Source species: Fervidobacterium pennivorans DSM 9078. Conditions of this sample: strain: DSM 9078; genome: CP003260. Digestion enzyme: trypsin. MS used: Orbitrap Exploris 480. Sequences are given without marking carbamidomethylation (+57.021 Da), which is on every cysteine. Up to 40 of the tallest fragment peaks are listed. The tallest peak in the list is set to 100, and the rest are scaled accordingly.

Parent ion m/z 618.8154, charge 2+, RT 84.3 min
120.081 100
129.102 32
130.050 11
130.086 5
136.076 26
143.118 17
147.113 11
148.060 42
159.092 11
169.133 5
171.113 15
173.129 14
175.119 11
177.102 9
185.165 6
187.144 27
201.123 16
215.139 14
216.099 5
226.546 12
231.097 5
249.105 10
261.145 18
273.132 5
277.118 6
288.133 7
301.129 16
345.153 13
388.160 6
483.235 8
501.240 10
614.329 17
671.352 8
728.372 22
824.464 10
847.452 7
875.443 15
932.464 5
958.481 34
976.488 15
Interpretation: HYSIIGGFTIE
Match probability: 0.99
Modifications: none; Elemental formula: C58H85N13O17; Theoretical neutral mass: 1235.6186 Da; Explained intensity: 73%; Source protein: EDD domain protein, DegV family (Ferpe_0892, H9UBW1); Residues: 225-235; Taxon: Fervidobacterium pennivorans; Cleavage: one end was not made by the enzyme; Stretches of unproven order: H1-Y2
Fragment ions: 120.081 is F immonium, 130.050 is y1-H2O, 136.076 is Y immonium, 143.118 is internal-IG-CO, 148.060 is y1, 171.113 is internal-IG, 173.129 is internal-SI-CO, 187.144 is internal-TI-CO, 201.123 is internal-SI, 215.139 is internal-TI, 261.145 is y2, 273.132 is a2, 301.129 is b2, 388.160 is b3, 483.235 is b4-H2O, 501.240 is b4, 614.329 is b5, 671.352 is b6, 728.372 is b7, 875.443 is b8, 958.481 is b9-H2O, 976.488 is b9